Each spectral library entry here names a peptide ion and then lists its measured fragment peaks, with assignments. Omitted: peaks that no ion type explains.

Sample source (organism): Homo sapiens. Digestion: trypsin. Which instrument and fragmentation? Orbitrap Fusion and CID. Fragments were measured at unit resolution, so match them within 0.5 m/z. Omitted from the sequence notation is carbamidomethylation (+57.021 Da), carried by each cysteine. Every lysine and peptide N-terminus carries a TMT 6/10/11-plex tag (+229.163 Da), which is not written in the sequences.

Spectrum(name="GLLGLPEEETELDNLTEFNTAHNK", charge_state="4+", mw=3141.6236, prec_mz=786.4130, x=np.array([376.2, 400.4, 457.4, 513.2, 570.4, 645.9, 683.4, 684.4, 702.5, 816.7, 821.0, 873.6, 909.7, 927.2, 937.9, 977.6, 988.7, 1038.4, 1053.2, 1167.6]), relInt=np.array([83, 84, 121, 109, 83, 615, 999, 303, 189, 463, 527, 791, 108, 507, 129, 130, 248, 118, 124, 102]), ann=["y1", "b2 or y5++", "y6++", "b3", "b4", "y9++", "b5", "b5 13C", "y10++ or y16+++", "y12++", "y19+++", "y13++", "b7", "b15++", "y14++", "b16++", "y15++", "b8", "y16++", "b9"])
Probability: 99%

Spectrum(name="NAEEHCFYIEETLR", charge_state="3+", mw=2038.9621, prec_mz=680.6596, x=np.array([405.8, 485.8, 544.2, 559.4, 640.9, 647.3, 655.2, 697.4, 760.4, 810.3, 826.8, 868.3, 923.4, 1070.5, 1230.5]), relInt=np.array([453, 884, 458, 608, 999, 538, 308, 413, 368, 353, 311, 320, 478, 390, 256]), ann=["b5++", "b6++", "b3", "b7++", "b8++", "y5", "b4-H2O", "b9++", "y6", "b5", "b11++", "b12-NH3++ or b12-H2O++", "y7", "y8", "y9"])
Probability: 99%

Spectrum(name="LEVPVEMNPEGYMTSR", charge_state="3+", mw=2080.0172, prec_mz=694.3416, x=np.array([363.1, 470.9, 494.2, 527.9, 562.3, 571.4, 593.4, 713.2, 714.3, 715.3, 767.4, 768.4, 896.5, 897.5, 940.3, 941.4, 1027.4, 1037.4, 1054.4, 1055.4, 1141.5]), relInt=np.array([114, 999, 208, 293, 293, 901, 223, 177, 223, 122, 356, 199, 717, 482, 928, 703, 165, 102, 177, 141, 301]), ann=["y3", "y8++", "y4", "y9++", "b8-H2O++", "b3 or b8++", "y10++", "b11++", "y6", "y6 13C", "b5", "b5 13C", "b6", "b6 13C", "y8", "y8 13C", "b7", "y9-NH3", "y9", "y9 13C", "b8"])
Probability: 90%

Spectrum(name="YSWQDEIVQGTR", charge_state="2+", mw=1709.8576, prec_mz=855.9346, x=np.array([393.2, 461.2, 480.2, 560.3, 648.2, 666.3, 673.3, 784.4, 794.3, 802.4, 803.4, 847.0, 909.4, 1038.4, 1045.6, 1151.5, 1231.6, 1250.6, 1300.6, 1318.6, 1378.6, 1536.8]), relInt=np.array([259, 209, 281, 175, 149, 162, 299, 145, 334, 954, 166, 585, 999, 445, 204, 403, 339, 467, 148, 494, 377, 201]), ann=["b1", "y4", "b2", "y5", "b3-H2O", "b3", "y6", "y7-H2O", "b4", "y7", "y7 13C", "prec-H2O++", "b5", "b6", "y9", "b7", "y10", "b8", "y11-H2O", "y11", "b9", "b11"])
Probability: 99%

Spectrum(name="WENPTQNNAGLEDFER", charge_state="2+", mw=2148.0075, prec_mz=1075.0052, x=np.array([416.3, 451.2, 545.2, 566.3, 631.2, 659.3, 660.3, 695.1, 756.3, 857.3, 985.4, 1050.4, 1099.4, 1164.5, 1284.6, 1292.4, 1393.7, 1473.6, 1490.6, 1491.7, 1583.6, 1604.7, 1605.8, 1698.7, 1699.8, 1733.6, 1974.8]), relInt=np.array([376, 360, 487, 301, 304, 656, 261, 258, 263, 317, 301, 259, 327, 484, 297, 260, 272, 278, 999, 296, 311, 683, 291, 837, 276, 351, 332]), ann=["b1", "y3", "b2", "y4", "a3", "b3", "b3 13C", "y5", "b4", "b5", "b6", "y9", "b7", "y10", "b9", "y11", "y12", "y13-NH3", "y13", "y13 13C", "b12", "y14", "y14 13C", "b13", "b13 13C", "y15", "b15"])
Probability: 99%

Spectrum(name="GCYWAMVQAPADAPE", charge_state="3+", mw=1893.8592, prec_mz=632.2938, x=np.array([245.1, 316.1, 499.6, 549.3, 599.2, 600.2, 610.4, 613.2, 626.2, 648.7, 670.2, 671.2, 790.3, 798.3, 825.9, 867.4, 998.4, 999.4, 1097.4, 1225.5, 1296.5, 1297.7]), relInt=np.array([359, 125, 306, 815, 433, 121, 143, 215, 158, 955, 301, 121, 207, 390, 999, 232, 211, 133, 215, 165, 294, 127]), ann=["y2", "y3", "b6++", "b7++", "y6", "y6 13C", "b3", "b8++", "prec-H2O+++", "b9++", "y7", "y7 13C", "b12++", "y8", "b13++", "b5", "b6", "b6 13C", "b7", "b8", "b9", "b9 13C"])
Probability: 99%